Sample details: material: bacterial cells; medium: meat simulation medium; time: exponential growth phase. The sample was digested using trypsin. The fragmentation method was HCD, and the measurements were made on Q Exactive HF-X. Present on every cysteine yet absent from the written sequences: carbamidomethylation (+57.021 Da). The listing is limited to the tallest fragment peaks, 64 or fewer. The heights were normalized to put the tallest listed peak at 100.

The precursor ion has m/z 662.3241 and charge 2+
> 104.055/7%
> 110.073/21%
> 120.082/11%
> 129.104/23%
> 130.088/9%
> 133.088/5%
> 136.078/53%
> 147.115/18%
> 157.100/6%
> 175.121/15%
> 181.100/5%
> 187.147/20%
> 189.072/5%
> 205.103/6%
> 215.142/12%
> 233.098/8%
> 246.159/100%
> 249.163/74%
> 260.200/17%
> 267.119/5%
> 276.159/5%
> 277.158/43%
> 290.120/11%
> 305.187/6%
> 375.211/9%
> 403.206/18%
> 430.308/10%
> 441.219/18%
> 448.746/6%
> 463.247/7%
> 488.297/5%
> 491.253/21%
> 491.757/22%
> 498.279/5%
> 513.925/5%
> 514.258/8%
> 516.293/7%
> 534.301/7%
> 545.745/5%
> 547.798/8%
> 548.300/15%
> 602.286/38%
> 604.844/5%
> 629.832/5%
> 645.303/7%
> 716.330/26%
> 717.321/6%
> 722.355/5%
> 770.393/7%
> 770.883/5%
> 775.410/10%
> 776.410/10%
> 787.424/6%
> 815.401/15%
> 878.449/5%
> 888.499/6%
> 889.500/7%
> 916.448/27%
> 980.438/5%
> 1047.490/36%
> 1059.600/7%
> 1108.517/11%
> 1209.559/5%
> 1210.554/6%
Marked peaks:
| m/z | ion |
|---|---|
| 249.163 | a2 |
| 136.078 | immonium Y |
| 277.158 | b2 |
| 602.286 | y5 |
| 1047.490 | y9 |
| 916.448 | y8 |
| 716.330 | y6 |
| 129.104 | y1-H2O |
| 147.115 | y1 |
| 815.401 | y7 |
| 130.088 | y1-NH3 |
| 104.055 | immonium M |
| 1210.554 | y10 |
| 276.159 | y2 |
Candidates: {"LYMTVNPNDEK": 0.99}
Modifications: none | Elemental formula: C57H90N14O20S | Calculated monoisotopic mass: 1322.6177 Da | Precursor mass error: +12.1 ppm | Share of listed intensity explained: 41% | Cleavages seen: 8 of 10 | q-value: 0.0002 | Organism: Carnobacterium maltaromaticum | Precursor neutral mass: 1322.634 Da | Residues the ladder does not order: P7-D9